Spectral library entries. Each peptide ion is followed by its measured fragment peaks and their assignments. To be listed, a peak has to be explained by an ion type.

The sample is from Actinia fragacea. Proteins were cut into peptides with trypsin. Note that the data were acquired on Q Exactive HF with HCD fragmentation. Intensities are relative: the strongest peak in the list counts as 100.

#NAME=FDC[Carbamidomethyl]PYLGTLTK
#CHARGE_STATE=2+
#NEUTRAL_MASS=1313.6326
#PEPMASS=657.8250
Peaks
120.081[75] (immonium F) / 129.103[10] (y1-H2O) / 130.087[5] (y1-NH3) / 133.043[91] (immonium C(cam)) / 136.076[13] (immonium Y)
147.113[12] (y1) / 215.139[5] (internal TL) / 233.129[9] (internal PY-CO) / 235.108[23] (a2) / 248.071[4] (internal DC[Carbamidomethyl]-CO)
248.161[16] (y2) / 254.150[4] (internal LGT-H2O) / 261.124[11] (internal PY) / 263.103[32] (b2) / 272.161[4] (internal LGT)
276.065[10] (internal DC[Carbamidomethyl]) / 361.245[8] (y3) / 374.209[6] (internal PYL) / 395.139[10] (a3) / 421.155[10] (internal C[Carbamidomethyl]PY)
423.134[26] (b3) / 446.761[16] (y8 2+) / 462.293[6] (y4) / 501.302[5] (y5-H2O) / 517.771[9] (y9-H2O 2+)
519.314[37] (y5) / 526.776[19] (y9 2+) / 532.278[5] (internal PYLGT) / 632.398[28] (y6) / 645.361[5] (internal PYLGTL)
795.461[25] (y7) / 874.503[8] (y8-H2O) / 892.514[100] (y8) / 1052.544[19] (y9) / 1167.569[10] (y10)
$$$$
Reliability: firm

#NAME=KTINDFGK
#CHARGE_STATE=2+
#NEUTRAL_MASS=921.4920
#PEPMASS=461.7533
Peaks
101.108[7] (a1) / 120.081[16] (immonium F) / 129.102[100] (y1-H2O) / 130.086[18] (y1-NH3) / 147.112[28] (y1)
186.123[8] (y2-H2O) / 187.144[8] (internal TI-CO) / 197.128[6] (internal TI-H2O) / 204.134[23] (y2) / 212.139[3] (b2-H2O)
215.139[4] (internal TI) / 230.077[5] (internal ND) / 230.150[6] (b2) / 343.161[8] (internal IND) / 343.233[3] (b3)
351.202[37] (y3) / 377.145[4] (internal NDF) / 434.167[3] (internal NDFG) / 440.249[4] (b4-NH3) / 444.209[5] (internal TIND)
453.240[10] (precursor-NH3 2+) / 466.228[9] (y4) / 554.292[4] (b5-H2O) / 555.274[6] (b5-NH3) / 563.241[3] (y5-NH3)
572.299[7] (b5) / 580.271[23] (y5) / 693.354[31] (y6) / 776.391[5] (b7) / 794.402[57] (y7)
$$$$
Reliability: firm

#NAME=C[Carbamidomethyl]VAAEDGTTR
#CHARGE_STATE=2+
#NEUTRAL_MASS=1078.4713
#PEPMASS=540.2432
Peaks
102.055[10] (immonium E) / 133.042[16] (a1) / 158.092[18] (y1-NH3) / 175.119[23] (y1) / 232.111[98] (a2)
242.149[26] (internal VAA) / 260.106[26] (b2) / 331.144[12] (b3) / 434.234[20] (y4) / 549.260[15] (y5)
660.295[7] (y6-H2O) / 678.302[11] (y6) / 749.340[28] (y7) / 820.377[100] (y8)
$$$$
Reliability: firm

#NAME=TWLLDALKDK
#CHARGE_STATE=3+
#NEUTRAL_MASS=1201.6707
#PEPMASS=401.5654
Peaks
129.103[75] (y1-H2O) / 130.087[12] (y1-NH3) / 147.113[12] (y1) / 159.092[40] (immonium W) / 187.072[8] (internal DA)
199.181[80] (internal LL-CO) / 201.124[8] (internal LD-CO) / 227.176[19] (internal LL) / 229.119[15] (internal LD) / 242.187[11] (internal LK)
244.130[7] (y2-H2O) / 260.140[100] (a2) / 262.140[18] (y2) / 270.124[5] (b2-H2O) / 272.176[27] (internal WL-CO)
287.682[6] (y5 2+) / 288.135[46] (b2) / 300.155[25] (internal LDA) / 300.173[6] (internal WL) / 342.203[9] (internal LLD)
372.224[7] (y3-H2O) / 390.235[32] (y3) / 413.240[9] (internal LLDA) / 428.250[8] (internal DALK) / 458.281[17] (y8 2+)
503.319[20] (y4) / 574.357[35] (y5) / 671.375[5] (y6-H2O) / 689.383[98] (y6) / 802.465[51] (y7)
915.550[7] (y8)
$$$$
Reliability: firm

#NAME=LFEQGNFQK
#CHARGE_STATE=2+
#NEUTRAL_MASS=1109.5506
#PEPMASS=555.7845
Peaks
101.072[8] (immonium Q) / 102.056[5] (immonium E) / 120.081[100] (immonium F) / 129.103[20] (y1-H2O) / 130.087[8] (y1-NH3)
147.113[16] (y1) / 233.165[54] (a2) / 258.145[5] (y2-NH3) / 261.160[15] (b2) / 275.172[4] (y2)
422.240[6] (y3) / 593.305[14] (y5) / 704.337[11] (y6-NH3) / 721.362[9] (y6) / 832.395[7] (y7-H2O)
850.405[28] (y7) / 997.481[13] (y8)
$$$$
Reliability: firm

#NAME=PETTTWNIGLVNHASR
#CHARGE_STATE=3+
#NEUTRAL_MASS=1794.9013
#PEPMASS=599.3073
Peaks
102.055[6] (immonium E) / 110.071[8] (immonium H) / 159.091[25] (immonium W) / 171.112[5] (internal IG) / 175.118[7] (y1)
185.164[16] (internal LV-CO) / 199.107[38] (a2) / 203.102[5] (internal TT) / 213.159[14] (internal LV) / 227.102[33] (b2)
262.150[8] (y2) / 288.134[7] (internal TW) / 292.648[5] (y5 2+) / 301.128[8] (internal WN) / 328.149[13] (b3)
333.187[8] (y3) / 342.182[5] (y6 2+) / 402.175[5] (internal TWN) / 427.235[5] (y8 2+) / 470.246[11] (y4)
483.776[5] (y9 2+) / 512.232[9] (b5-H2O) / 530.243[7] (b5) / 540.798[5] (y10 2+) / 584.288[36] (y5)
633.836[6] (y11 2+) / 666.329[4] (y6-NH3) / 683.355[35] (y6) / 716.318[6] (b6) / 796.440[18] (y7)
813.342[6] (b7-NH3) / 830.363[6] (b7) / 836.433[8] (y8-NH3) / 853.461[100] (y8) / 966.544[24] (y9)
983.448[5] (b9-NH3) / 1080.587[23] (y10)
$$$$
Reliability: firm